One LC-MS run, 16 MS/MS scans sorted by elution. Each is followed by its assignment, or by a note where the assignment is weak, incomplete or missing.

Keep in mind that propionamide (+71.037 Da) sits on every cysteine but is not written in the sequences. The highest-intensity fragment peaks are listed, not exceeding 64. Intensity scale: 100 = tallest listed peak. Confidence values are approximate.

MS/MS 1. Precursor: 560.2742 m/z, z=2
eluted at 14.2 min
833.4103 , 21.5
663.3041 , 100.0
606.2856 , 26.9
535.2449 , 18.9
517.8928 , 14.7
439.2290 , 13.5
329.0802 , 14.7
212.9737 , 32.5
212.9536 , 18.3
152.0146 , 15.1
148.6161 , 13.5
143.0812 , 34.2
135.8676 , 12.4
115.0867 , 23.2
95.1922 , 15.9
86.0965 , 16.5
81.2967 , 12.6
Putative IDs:
1. AAGSGLGASGTDR (confidence 90%)
Precursor mass error: +2.0 ppm
Bond coverage: 5 of 12
Organism: Bos taurus
Specificity: one end was not made by the enzyme
Fragment annotation: imm. L/I at 86.0965; a2 at 115.0867; b2 at 143.0812; b6-H2O at 439.2290; y5 at 535.2449; y6 at 606.2856; y7 at 663.3041; y9 at 833.4103

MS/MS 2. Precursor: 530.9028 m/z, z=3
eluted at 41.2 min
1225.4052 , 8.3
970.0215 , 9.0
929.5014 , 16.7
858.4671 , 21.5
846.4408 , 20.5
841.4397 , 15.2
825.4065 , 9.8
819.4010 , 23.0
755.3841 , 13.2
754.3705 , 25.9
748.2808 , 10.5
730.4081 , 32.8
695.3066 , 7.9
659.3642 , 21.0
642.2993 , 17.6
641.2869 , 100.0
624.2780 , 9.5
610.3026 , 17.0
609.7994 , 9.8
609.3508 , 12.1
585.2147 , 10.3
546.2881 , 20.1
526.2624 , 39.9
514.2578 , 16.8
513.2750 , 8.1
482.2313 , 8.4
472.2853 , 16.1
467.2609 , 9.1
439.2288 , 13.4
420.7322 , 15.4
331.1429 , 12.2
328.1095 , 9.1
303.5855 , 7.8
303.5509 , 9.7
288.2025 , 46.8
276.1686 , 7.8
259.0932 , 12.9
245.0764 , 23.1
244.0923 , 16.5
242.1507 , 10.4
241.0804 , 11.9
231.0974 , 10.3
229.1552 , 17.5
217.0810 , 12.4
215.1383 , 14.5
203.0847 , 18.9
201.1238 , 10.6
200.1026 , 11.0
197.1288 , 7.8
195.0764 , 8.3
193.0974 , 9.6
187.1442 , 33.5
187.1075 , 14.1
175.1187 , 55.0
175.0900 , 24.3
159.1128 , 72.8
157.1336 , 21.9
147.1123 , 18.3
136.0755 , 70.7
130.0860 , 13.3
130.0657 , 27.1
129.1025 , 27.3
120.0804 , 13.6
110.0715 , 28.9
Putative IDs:
1. EEQDTYALN(deam)SYTR (confidence 99%)
Precursor mass error: +1.3 ppm
Bond coverage: 8 of 12
Organism: Bos taurus
Fragment annotation: imm. Y at 136.0755; y1 at 175.1187; a2 at 231.0974; b2-H2O at 241.0804; b2 at 259.0932; y2 at 276.1686; y3 at 439.2288; y4 at 526.2624; b5-H2O at 585.2147; y5 at 641.2869; b6-H2O at 748.2808; y6 at 754.3705; y7 at 825.4065

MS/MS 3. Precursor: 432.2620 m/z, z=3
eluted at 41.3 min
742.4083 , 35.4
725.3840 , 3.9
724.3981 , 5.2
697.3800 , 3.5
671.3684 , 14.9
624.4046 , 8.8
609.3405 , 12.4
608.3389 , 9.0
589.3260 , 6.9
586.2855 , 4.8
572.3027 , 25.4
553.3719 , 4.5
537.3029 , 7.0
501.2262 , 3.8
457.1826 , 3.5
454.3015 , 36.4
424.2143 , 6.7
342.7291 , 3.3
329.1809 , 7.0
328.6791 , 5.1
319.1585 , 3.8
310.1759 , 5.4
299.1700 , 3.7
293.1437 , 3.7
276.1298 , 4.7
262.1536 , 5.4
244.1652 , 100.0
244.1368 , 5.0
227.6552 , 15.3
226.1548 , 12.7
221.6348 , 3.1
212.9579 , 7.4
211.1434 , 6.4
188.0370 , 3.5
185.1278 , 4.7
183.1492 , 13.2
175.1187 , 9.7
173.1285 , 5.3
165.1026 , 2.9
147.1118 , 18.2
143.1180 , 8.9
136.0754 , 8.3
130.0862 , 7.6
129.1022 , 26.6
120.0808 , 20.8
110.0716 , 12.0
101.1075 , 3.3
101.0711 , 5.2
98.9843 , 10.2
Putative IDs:
1. KLQSDVAVPIPK (confidence 99%)
Precursor mass error: -1.1 ppm
Bond coverage: 6 of 11
Organism: Bos taurus
Specificity: one end was not made by the enzyme
Fragment annotation: imm. Q at 101.0711; a1 at 101.1075; y1-H2O at 129.1022; y1-NH3 at 130.0862; y1 at 147.1118; internal-PI-CO at 183.1492; internal-PI at 211.1434; y2-H2O at 226.1548; y4 2+ at 227.6552; y2 at 244.1652; internal-LQS at 329.1809; y4 at 454.3015; y5 at 553.3719; b5 at 572.3027; y6 at 624.4046; b6 at 671.3684; b7-H2O at 724.3981; b7-NH3 at 725.3840; b7 at 742.4083

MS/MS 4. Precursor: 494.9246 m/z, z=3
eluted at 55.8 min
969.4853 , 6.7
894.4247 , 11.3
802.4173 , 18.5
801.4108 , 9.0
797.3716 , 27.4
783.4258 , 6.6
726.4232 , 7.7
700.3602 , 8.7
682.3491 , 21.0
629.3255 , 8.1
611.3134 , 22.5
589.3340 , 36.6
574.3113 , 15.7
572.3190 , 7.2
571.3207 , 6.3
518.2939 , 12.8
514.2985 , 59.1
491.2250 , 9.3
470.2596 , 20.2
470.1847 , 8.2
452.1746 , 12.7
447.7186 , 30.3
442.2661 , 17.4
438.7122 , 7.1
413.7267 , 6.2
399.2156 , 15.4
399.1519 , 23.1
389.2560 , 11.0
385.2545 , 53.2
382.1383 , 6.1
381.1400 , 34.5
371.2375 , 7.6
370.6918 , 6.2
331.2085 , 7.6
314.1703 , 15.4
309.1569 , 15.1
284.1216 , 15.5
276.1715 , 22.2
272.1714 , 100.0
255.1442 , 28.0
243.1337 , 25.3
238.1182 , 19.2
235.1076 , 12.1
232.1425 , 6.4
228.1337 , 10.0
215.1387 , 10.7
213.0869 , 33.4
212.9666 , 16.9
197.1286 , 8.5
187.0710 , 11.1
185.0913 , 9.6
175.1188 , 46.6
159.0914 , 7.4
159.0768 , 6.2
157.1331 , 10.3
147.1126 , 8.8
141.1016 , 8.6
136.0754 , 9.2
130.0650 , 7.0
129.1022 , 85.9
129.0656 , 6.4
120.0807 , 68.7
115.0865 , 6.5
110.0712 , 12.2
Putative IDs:
1. FKLEAPDAD(-h2o)ELPR (confidence 80%)
2. FKLEAPD(-h2o)ADELPR (confidence 5%)
Organism: Bos taurus
Fragment annotation under the best match: imm. F at 120.0807; internal-DA-CO at 159.0768; y1 at 175.1188; internal-PD-CO at 185.0913; internal-DA at 187.0710; internal-PD at 213.0869; internal-LE-CO at 215.1387; internal-LE at 243.1337; y2-NH3 at 255.1442; y2 at 272.1714; b2 at 276.1715; internal-APD at 284.1216; internal-LEA at 314.1703; b3-H2O at 371.2375; internal-PDAD(-h2o) at 381.1400; y3 at 385.2545; b3 at 389.2560; y8-H2O 2+ at 438.7122; internal-KLEA at 442.2661; y8 2+ at 447.7186; y4 at 514.2985; b4 at 518.2939; b5-H2O at 571.3207; b5 at 589.3340; y5 at 611.3134; y6 at 682.3491; y7 at 797.3716; b7 at 801.4108; y8 at 894.4247

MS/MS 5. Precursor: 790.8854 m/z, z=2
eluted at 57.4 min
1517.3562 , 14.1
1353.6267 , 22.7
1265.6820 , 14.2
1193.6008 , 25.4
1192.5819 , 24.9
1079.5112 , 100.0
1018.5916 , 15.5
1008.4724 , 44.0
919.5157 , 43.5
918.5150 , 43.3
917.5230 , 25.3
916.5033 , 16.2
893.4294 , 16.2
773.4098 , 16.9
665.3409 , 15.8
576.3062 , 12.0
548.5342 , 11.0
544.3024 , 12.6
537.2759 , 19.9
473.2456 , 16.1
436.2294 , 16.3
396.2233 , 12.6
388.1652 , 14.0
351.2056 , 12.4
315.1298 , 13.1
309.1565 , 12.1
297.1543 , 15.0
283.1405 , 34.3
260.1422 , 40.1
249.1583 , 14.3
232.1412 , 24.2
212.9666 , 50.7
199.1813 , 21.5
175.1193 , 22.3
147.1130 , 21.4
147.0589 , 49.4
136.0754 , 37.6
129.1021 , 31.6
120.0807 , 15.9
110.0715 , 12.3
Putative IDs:
1. GGVCIADEVQTGFGR selected as M+1 (confidence 99%)
Bond coverage: 8 of 14
Organism: Bos taurus
Fragment annotation: imm. F at 120.0807; y1 at 175.1193; y2 at 232.1412; b4 at 388.1652; y4 at 436.2294; y5 at 537.2759; y6 at 665.3409; y9 at 1008.4724; y10 at 1079.5112; y11 at 1192.5819

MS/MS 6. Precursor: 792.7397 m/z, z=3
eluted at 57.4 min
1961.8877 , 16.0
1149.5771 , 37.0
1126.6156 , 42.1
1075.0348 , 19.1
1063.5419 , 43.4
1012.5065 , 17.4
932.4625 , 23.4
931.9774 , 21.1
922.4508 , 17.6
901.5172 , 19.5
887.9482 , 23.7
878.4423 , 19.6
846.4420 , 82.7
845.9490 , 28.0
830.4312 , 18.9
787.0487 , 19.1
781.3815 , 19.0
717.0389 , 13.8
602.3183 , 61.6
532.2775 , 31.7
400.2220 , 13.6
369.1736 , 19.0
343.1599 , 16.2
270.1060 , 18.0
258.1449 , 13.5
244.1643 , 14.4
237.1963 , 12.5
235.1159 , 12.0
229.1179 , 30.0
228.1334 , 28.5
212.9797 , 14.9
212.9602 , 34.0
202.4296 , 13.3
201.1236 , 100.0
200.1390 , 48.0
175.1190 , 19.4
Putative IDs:
1. NLDAVHDITVAYPHNIPQTEK selected as M+1 (confidence 90%)
Bond coverage: 7 of 20
Organism: Bos taurus
Fragment annotation: a2 at 200.1390; b2 at 228.1334; y2-H2O at 258.1449; b3 at 343.1599; y9 2+ at 532.2775; y5 at 602.3183; b8 at 878.4423; y16 2+ at 931.9774; y9 at 1063.5419; b11 at 1149.5771

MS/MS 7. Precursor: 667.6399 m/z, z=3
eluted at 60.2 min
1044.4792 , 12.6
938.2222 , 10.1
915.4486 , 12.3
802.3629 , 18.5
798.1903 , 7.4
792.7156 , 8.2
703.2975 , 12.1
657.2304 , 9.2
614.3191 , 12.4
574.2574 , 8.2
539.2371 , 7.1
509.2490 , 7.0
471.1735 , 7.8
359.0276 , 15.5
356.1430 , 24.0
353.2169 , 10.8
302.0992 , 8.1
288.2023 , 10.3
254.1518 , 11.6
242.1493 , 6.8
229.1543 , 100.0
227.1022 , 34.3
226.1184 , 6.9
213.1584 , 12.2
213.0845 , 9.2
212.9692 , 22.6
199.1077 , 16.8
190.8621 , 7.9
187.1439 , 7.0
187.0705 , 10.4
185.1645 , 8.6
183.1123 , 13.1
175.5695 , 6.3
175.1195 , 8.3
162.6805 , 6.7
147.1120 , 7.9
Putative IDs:
1. SYSHVEVLEAGEDPEEPL selected as M+1 (confidence 90%)
Bond coverage: 6 of 17
Organism: Bos taurus
Fragment annotation: y2 at 229.1543; internal-PEE at 356.1430; b5 at 574.2574; b6 at 703.2975; b7 at 802.3629; b8 at 915.4486; b9 at 1044.4792

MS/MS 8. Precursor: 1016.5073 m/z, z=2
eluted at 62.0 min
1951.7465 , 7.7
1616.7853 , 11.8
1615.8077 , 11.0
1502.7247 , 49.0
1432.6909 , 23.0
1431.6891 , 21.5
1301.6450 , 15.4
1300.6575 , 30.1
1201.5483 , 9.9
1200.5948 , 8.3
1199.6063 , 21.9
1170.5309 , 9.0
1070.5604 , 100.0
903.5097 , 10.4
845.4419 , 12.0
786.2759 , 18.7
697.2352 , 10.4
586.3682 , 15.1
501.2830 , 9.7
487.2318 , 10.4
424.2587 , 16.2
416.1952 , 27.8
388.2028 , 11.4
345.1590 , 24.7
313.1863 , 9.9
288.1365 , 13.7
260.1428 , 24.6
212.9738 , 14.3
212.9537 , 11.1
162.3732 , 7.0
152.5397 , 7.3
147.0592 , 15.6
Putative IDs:
1. CIGAIAMTEPGAGSDLQGIR selected as M+1 (confidence 99%)
Bond coverage: 10 of 19
Organism: Bos taurus
Fragment annotation: a1 at 147.0592; a2 at 260.1428; b2 at 288.1365; internal-GAIA at 313.1863; b3 at 345.1590; a4 at 388.2028; b4 at 416.1952; y5 at 586.3682; y8 at 845.4419; y11 at 1070.5604; y12 at 1199.6063; y13 at 1300.6575; y14 at 1431.6891; y14 iso1 at 1432.6909; y15 at 1502.7247; y16 at 1615.8077

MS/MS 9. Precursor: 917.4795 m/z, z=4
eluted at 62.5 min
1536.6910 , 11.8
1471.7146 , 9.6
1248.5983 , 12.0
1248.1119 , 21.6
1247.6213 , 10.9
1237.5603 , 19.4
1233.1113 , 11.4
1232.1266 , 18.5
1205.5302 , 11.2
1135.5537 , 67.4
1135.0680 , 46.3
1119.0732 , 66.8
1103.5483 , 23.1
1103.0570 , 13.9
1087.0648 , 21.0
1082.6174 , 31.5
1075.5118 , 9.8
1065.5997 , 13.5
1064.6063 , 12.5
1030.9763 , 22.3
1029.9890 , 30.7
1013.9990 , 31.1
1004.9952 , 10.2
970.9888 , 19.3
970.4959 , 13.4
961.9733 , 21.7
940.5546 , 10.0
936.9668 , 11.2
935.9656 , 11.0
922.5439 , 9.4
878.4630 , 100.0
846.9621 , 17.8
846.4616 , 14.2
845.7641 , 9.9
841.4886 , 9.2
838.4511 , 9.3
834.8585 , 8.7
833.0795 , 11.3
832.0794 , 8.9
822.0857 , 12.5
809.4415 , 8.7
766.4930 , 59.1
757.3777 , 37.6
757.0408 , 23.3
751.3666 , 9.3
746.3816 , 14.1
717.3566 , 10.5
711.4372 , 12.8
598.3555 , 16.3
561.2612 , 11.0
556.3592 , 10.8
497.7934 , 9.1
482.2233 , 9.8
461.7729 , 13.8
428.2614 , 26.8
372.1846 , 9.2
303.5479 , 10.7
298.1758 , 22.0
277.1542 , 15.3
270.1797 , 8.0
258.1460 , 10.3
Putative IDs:
1. VTGVQLLQTSAPQPISCDPSTM(ox)THGYVPIKPGVR selected as M+2 (confidence 85%)
Bond coverage: 10 of 33
Organism: Bos taurus
Fragment annotation: b3 at 258.1460; internal-PIS at 298.1758; y4 at 428.2614; y5 at 556.3592; b6 at 598.3555; b7 at 711.4372; y7 at 766.4930; y16-CH4SO 2+ at 846.4616; y16-CH4SO 2+ iso1 at 846.9621; y16 2+ at 878.4630; b9-H2O at 922.5439; y17 2+ at 935.9656; b9 at 940.5546; y18-H2O 2+ at 1013.9990; y30 3+ at 1103.5483

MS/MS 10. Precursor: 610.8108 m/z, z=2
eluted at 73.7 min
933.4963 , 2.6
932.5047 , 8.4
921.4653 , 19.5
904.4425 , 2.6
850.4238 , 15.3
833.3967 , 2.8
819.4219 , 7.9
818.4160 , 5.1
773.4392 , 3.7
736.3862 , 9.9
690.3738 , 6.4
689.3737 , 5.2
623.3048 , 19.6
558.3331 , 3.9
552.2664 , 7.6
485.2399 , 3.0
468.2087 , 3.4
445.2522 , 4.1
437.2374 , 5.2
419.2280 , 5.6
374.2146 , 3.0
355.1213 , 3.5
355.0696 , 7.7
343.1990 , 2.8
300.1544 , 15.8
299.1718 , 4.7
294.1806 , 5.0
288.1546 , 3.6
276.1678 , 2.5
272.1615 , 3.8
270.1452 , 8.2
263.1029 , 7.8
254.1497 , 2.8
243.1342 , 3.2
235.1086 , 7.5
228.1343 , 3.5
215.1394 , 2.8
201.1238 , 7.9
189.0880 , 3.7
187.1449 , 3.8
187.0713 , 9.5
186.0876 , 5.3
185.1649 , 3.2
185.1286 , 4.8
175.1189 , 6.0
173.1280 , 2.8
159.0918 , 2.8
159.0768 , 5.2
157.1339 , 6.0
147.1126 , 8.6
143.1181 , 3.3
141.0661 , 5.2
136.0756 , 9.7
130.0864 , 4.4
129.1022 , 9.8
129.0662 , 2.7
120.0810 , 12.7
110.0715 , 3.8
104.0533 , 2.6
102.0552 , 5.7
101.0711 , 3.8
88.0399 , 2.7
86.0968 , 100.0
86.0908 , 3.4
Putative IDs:
1. ADIANLADE(me)FK (confidence 90%)
Precursor mass error: -1.2 ppm
Bond coverage: 9 of 10
Organism: Bos taurus
Fragment annotation: imm. L/I at 86.0968; imm. D at 88.0399; imm. F at 120.0810; y1-H2O at 129.1022; y1-NH3 at 130.0864; y1 at 147.1126; internal-IA-CO at 157.1339; a2 at 159.0768; internal-IA at 185.1286; internal-AN at 186.0876; b2 at 187.0713; internal-NL at 228.1343; a3 at 272.1615; y2-H2O at 276.1678; y2 at 294.1806; internal-IAN at 299.1718; b3 at 300.1544; y3-H2O at 419.2280; y3 at 437.2374; b5-NH3 at 468.2087; b5 at 485.2399; y4 at 552.2664; y5 at 623.3048; y6 at 736.3862; y7-NH3 at 833.3967; y7 at 850.4238; y8-NH3 at 904.4425; y8 at 921.4653

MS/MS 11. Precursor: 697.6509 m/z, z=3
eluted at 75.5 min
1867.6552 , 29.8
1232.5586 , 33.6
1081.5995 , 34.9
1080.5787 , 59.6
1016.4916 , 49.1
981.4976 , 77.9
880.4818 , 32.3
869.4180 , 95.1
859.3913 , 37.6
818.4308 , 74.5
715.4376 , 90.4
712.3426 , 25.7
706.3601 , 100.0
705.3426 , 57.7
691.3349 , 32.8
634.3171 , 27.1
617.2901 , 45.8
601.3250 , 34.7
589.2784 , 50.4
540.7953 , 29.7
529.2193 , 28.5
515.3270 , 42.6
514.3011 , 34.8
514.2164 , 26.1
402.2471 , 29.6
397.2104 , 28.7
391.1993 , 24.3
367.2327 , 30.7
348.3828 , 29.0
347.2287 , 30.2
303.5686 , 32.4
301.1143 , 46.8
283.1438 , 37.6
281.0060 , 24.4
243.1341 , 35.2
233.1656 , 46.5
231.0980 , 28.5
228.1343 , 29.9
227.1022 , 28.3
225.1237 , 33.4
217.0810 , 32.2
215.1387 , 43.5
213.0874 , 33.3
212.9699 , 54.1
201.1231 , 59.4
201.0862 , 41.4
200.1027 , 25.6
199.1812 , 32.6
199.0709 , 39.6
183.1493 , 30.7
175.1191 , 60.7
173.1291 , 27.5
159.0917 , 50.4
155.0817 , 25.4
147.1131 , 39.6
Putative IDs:
1. DGQLDTEVSEFYEETTVK selected as M+1 (confidence 90%)
Bond coverage: 8 of 17
Organism: Bos taurus
Fragment annotation: y1 at 147.1131; b3 at 301.1143; y3 at 347.2287; b5 at 529.2193; y6 at 706.3601; y7 at 869.4180; y8 at 1016.4916; y10 at 1232.5586

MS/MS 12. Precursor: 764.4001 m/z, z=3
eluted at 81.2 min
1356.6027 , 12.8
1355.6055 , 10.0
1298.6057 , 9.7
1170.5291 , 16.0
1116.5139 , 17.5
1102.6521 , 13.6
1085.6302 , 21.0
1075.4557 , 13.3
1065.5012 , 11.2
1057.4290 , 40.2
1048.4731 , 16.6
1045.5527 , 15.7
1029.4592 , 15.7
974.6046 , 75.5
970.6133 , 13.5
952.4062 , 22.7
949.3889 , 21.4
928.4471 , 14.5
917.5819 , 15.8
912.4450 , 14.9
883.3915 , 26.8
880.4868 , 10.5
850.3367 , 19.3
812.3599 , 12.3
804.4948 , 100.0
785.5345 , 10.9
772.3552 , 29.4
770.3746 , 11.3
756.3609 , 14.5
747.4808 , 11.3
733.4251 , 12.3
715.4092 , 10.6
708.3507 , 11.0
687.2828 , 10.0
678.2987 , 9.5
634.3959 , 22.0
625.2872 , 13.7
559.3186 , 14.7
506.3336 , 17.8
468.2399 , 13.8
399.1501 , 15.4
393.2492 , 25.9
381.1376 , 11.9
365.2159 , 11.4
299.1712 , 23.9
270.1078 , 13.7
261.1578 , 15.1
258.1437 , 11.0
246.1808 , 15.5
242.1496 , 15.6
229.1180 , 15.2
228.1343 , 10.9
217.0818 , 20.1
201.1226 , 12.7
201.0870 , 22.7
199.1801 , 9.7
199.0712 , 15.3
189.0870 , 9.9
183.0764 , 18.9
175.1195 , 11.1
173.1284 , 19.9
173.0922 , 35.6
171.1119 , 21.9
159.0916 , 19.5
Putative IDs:
1. EASEYLHACLQGLGLQLFVK selected as M+1 (confidence 99%)
Bond coverage: 11 of 19
Organism: Bos taurus
Fragment annotation: internal-GL at 171.1119; a2 at 173.0922; b2-H2O at 183.0764; internal-SE-CO at 189.0870; internal-SE-H2O at 199.0712; b2 at 201.0870; internal-SE at 217.0818; internal-GLG at 228.1343; internal-LQ at 242.1496; y2 at 246.1808; internal-LF at 261.1578; b3-H2O at 270.1078; internal-LQG at 299.1712; y3 at 393.2492; b4-H2O at 399.1501; y4 at 506.3336; y5 at 634.3959; b12-H2O 2+ at 678.2987; y6 at 747.4808; b14 2+ at 772.3552; y7 at 804.4948; b7-H2O at 812.3599; b8-H2O at 883.3915; y8 at 917.5819; y9 at 974.6046; y18 2+ at 1045.5527; b9-H2O at 1057.4290; b9 at 1075.4557; y10-NH3 at 1085.6302; y10 at 1102.6521; b10-H2O at 1170.5291; b11-H2O at 1298.6057; b12-H2O at 1355.6055; b12-NH3 at 1356.6027

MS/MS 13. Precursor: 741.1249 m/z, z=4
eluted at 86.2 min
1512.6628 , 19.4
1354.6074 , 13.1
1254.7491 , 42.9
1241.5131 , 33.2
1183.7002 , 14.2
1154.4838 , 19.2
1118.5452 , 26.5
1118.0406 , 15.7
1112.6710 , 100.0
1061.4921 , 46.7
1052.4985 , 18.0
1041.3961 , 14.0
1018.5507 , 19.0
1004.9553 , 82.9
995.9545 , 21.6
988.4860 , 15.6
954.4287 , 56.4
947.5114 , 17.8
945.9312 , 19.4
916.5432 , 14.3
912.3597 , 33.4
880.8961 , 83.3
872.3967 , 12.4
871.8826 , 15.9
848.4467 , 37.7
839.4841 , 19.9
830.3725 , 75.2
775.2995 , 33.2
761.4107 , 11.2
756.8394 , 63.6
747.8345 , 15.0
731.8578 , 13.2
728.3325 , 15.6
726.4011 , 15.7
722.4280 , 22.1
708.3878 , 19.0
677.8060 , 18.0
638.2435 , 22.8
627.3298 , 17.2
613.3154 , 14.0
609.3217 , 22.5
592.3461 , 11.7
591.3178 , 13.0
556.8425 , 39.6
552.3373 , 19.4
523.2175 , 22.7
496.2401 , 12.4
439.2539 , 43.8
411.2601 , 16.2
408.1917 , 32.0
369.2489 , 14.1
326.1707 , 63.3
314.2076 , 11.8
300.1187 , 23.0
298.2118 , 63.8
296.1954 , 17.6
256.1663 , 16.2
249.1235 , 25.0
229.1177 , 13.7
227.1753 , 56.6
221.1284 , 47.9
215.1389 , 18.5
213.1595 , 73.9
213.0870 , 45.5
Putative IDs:
1. VITSPDLLITFTFGTLSLEHHDDCSK selected as M+1 (confidence 99%)
Bond coverage: 20 of 25
Organism: Bos taurus
Fragment annotation: internal-PD at 213.0870; b2 at 213.1595; internal-IT at 215.1389; internal-TF-CO at 221.1284; internal-LL at 227.1753; internal-DL at 229.1177; internal-TF at 249.1235; b3-H2O at 296.1954; internal-SPD at 300.1187; b3 at 314.2076; internal-PDL at 326.1707; y3 at 408.1917; internal-PDLL at 439.2539; y4 at 523.2175; internal-PDLLI at 552.3373; b6 at 613.3154; y5 at 638.2435; y11 2+ at 677.8060; b7-H2O at 708.3878; b7 at 726.4011; y12 2+ at 728.3325; y13-H2O 2+ at 747.8345; y13 2+ at 756.8394; y6 at 775.2995; y14 2+ at 830.3725; b8 at 839.4841; y15-H2O 2+ at 871.8826; y15 2+ at 880.8961; y7 at 912.3597; y16-NH3 2+ at 945.9312; y16 2+ at 954.4287; y17-H2O 2+ at 995.9545; y17 2+ at 1004.9553; y8 at 1041.3961; y18-H2O 2+ at 1052.4985; y18 2+ at 1061.4921; y19 2+ at 1118.0406; y19 2+ iso1 at 1118.5452; y9 at 1154.4838; y10 at 1241.5131; y11 at 1354.6074; y13 at 1512.6628

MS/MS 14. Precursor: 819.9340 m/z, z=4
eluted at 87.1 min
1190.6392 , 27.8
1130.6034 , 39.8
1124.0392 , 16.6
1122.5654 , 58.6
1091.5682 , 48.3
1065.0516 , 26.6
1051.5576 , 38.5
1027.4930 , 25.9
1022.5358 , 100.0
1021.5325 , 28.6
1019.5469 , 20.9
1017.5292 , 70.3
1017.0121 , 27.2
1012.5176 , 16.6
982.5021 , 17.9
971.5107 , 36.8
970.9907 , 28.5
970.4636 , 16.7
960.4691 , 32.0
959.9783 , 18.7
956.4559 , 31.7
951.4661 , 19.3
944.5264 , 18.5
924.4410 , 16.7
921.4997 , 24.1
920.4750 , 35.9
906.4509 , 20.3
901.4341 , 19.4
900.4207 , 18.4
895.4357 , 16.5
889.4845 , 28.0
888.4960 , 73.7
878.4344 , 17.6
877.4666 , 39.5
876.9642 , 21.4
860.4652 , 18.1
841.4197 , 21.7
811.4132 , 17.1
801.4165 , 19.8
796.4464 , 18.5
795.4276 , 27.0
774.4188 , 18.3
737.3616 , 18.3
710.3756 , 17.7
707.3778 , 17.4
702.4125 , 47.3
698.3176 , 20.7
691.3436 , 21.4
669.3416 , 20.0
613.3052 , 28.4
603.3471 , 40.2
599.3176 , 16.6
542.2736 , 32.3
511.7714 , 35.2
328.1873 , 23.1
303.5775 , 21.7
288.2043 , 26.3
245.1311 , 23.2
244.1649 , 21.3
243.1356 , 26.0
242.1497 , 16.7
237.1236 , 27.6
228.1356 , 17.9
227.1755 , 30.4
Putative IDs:
1. YTLNVLSDLGEGEKVN(deam)DAIIIEWVNQTLK selected as M+1 (confidence 40%)
2. YTLNVLSDLGEGEKVNDAIIIEWVNQTLK selected as M+2 (confidence 40%)
Organism: Bos taurus
Fragment annotation under the best match: a2 at 237.1236; y5 at 603.3471; y6 at 702.4125; b15-NH3 2+ at 801.4165; y7 at 888.4960; b8 at 906.4509; b18-H2O 2+ at 951.4661; b18 2+ at 960.4691; b19 2+ at 1017.0121; y8 at 1017.5292; b9 at 1019.5469; b20-NH3 2+ at 1065.0516; y19-H2O 2+ at 1091.5682; y9 at 1130.6034

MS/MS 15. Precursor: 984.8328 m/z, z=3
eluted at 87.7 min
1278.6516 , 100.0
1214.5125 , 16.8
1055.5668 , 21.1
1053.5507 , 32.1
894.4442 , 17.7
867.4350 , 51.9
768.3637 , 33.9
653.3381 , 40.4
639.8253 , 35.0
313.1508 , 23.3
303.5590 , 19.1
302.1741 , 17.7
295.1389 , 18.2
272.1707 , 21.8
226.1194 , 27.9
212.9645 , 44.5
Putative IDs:
1. TSLVTFFQTDLSGYLPQSVVDSFFPR selected as M+1 (confidence 90%)
Bond coverage: 6 of 25
Organism: Bos taurus
Fragment annotation: internal-PQ at 226.1194; y2 at 272.1707; internal-PQS-H2O at 295.1389; b3 at 302.1741; internal-PQS at 313.1508; y11 2+ at 639.8253; y5 at 653.3381; y6 at 768.3637; y7 at 867.4350; y11 at 1278.6516

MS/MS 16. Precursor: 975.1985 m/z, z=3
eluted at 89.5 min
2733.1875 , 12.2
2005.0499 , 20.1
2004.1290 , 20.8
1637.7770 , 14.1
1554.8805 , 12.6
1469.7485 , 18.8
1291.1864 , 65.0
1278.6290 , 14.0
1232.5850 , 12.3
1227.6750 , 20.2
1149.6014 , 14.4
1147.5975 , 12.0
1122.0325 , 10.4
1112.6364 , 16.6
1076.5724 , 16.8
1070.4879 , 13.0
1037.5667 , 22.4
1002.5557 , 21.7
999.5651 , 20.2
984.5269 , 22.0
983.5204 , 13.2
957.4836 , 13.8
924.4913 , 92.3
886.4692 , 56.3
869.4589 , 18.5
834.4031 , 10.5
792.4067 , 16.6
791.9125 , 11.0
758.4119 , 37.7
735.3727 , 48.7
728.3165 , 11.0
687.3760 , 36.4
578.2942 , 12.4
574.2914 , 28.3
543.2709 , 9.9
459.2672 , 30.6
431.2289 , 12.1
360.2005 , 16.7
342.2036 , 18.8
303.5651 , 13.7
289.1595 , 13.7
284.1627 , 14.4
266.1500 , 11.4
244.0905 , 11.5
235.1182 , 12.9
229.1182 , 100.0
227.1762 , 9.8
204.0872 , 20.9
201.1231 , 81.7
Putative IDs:
1. DLIPSVFFPHSQTLIDLLQALDVANR selected as M+1 (confidence 99%)
Bond coverage: 17 of 25
Organism: Bos taurus
Fragment annotation: a2 at 201.1231; internal-LI at 227.1762; b2 at 229.1182; internal-PH at 235.1182; y2 at 289.1595; b3 at 342.2036; y3 at 360.2005; internal-PSVF at 431.2289; y4 at 459.2672; y5 at 574.2914; internal-PSVFF at 578.2942; y6 at 687.3760; b13 2+ at 735.3727; y7 at 758.4119; b14 2+ at 791.9125; y8-NH3 at 869.4589; y8 at 886.4692; y9 at 999.5651; y18 2+ at 1002.5557; y10 at 1112.6364; y20 2+ at 1149.6014; y11 at 1227.6750; y23 2+ at 1291.1864; b13 at 1469.7485; y14 at 1554.8805

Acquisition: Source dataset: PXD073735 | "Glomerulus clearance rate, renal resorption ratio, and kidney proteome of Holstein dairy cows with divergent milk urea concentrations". The material is from Bos taurus. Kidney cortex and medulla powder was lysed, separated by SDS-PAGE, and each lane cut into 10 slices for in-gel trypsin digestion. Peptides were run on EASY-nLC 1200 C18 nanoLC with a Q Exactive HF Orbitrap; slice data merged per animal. The sample: strain: German Holstein; material: kidney cortex and medulla; medium: total mixed ration, 15% crude protein. Digested with trypsin. The mass spectrometer used for acquisition was Q Exactive HF.